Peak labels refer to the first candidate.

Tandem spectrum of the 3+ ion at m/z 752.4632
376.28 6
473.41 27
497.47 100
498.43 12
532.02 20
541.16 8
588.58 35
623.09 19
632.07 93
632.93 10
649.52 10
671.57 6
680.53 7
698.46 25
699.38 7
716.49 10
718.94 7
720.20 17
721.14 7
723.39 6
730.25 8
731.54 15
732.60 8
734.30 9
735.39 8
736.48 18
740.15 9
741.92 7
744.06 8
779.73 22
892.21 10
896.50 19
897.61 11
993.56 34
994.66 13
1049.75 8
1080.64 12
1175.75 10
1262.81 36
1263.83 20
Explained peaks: y1 = 376.28 | y2 = 473.41 | y7(2+) = 497.47 | b5(2+) or y8-18(2+) = 532.02 | y8(2+) = 541.16 | b6(2+) = 588.58 | b7-18(2+) = 623.09 | b7(2+) = 632.07 | y4 = 698.46 | y4 M+1 = 699.38 | b9-18(2+) = 720.20 | b10(2+) = 779.73 | b12(2+) = 892.21 | y6 = 896.50 | y7 = 993.56 | y7 M+1 = 994.66 | y8 = 1080.64 | b6 = 1175.75 | b7 = 1262.81 | b7 M+1 = 1263.83
Best candidate: [+229.1629]-K[+229.1629]QLSFISPPTPQPK[+229.1629]
Est. probability: 0.99
Formula: C97[13C]12H178N21[15N]3O26; Backbone bonds with an ion: 6 of 13; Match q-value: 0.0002; From protein: U4/U6 small nuclear ribonucleoprotein Prp3 (PRPF3, O43395); Measured neutral mass: 2254.368 Da; Order not fixed by the main ion series: K1-I6, P9-T10, P11-Q12

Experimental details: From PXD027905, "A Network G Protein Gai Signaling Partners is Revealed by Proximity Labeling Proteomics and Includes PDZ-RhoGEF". The sample material stems from Homo sapiens. The protease here was trypsin. Tandem mass spectra were obtained on Orbitrap Fusion by means of CID fragmentation. Fragment m/z values are accurate only to about 0.5.